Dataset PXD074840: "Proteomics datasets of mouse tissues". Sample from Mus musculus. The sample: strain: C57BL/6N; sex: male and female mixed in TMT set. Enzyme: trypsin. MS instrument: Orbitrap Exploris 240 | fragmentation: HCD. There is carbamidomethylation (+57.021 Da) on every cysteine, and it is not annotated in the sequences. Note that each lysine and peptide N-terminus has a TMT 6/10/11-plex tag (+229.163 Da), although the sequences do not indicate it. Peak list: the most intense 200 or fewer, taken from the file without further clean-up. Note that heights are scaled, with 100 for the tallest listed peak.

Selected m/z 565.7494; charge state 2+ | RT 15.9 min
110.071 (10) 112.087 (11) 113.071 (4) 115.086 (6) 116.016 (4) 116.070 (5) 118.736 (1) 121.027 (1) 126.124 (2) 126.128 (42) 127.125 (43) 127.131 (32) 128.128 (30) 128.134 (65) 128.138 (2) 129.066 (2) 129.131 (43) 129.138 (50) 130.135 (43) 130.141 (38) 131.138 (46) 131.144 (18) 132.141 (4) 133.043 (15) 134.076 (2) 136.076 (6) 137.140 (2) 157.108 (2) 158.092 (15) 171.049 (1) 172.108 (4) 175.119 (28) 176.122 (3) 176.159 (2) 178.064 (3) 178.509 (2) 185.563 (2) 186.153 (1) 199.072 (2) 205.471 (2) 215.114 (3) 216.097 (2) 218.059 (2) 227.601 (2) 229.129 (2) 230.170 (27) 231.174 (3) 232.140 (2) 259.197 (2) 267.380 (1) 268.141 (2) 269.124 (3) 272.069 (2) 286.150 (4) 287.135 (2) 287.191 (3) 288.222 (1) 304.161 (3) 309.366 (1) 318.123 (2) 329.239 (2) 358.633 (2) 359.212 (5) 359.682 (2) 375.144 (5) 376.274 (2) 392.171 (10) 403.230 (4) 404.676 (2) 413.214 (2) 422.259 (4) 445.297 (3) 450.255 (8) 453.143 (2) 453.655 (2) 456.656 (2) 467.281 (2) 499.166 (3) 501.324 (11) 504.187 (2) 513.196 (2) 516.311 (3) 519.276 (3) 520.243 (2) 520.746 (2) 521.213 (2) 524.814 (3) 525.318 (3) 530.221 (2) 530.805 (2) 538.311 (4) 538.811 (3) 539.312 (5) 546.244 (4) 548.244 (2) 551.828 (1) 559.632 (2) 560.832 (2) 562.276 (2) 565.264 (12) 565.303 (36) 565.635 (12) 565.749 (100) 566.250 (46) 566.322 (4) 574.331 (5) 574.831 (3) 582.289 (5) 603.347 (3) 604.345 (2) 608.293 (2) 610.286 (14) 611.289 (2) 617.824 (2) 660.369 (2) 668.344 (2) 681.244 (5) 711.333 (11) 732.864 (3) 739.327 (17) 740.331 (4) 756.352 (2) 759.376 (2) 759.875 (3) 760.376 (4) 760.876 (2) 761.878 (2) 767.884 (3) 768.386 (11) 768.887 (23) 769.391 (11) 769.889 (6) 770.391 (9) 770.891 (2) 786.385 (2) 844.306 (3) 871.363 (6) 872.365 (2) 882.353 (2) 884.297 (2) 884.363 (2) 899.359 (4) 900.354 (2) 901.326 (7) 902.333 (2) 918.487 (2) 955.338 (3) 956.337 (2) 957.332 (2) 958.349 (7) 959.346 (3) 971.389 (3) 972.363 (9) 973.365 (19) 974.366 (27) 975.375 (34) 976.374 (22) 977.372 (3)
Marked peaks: y1 at 175.119 | y2 at 232.140 | y3 at 392.171 | y4 at 521.213 | y5 at 681.244 | y6 at 844.306 | b1 at 287.191 | b2 at 450.255 | b3 at 610.286 | b4 at 739.327 | b5 at 899.359 | y1-18 at 157.108 | y1-17 at 158.092 | y2-17 at 215.114 | y3-17 at 375.144 | y4-17 at 504.187 | a1 at 259.197 | a2 at 422.259 | a3 at 582.289 | a4 at 711.333 | a5 at 871.363 | precursor^2 at 565.749 | internal YCE at 453.143 | imm R-17 at 112.087 | imm C(cam) at 133.043 | imm Y at 136.076 | tag ion at 230.170 | tag reporter at 126.124 | tag reporter at 126.128 | tag reporter at 127.125 | tag reporter at 127.131 | tag reporter at 128.128 | tag reporter at 128.134 | tag reporter at 128.138 | tag reporter at 129.131 | tag reporter at 129.138 | tag reporter at 130.135 | tag reporter at 130.141 | tag reporter at 131.138 | tag reporter at 131.144 | tag reporter+i at 132.141 | y1+i at 176.122 | tag ion+i at 231.174 | precursor^2+i at 566.250 | b3+i at 611.289 | b4+i at 740.331 | a5+i at 872.365
Assignment: GYCECGR (prob. 0.99)
Intensity explained: 63% | Cleavages seen: 6 of 6 | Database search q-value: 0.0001 | From protein: Integrin beta-4 (Itgb4, A2A863) | Location: 596-602 | Stretches of unproven order: none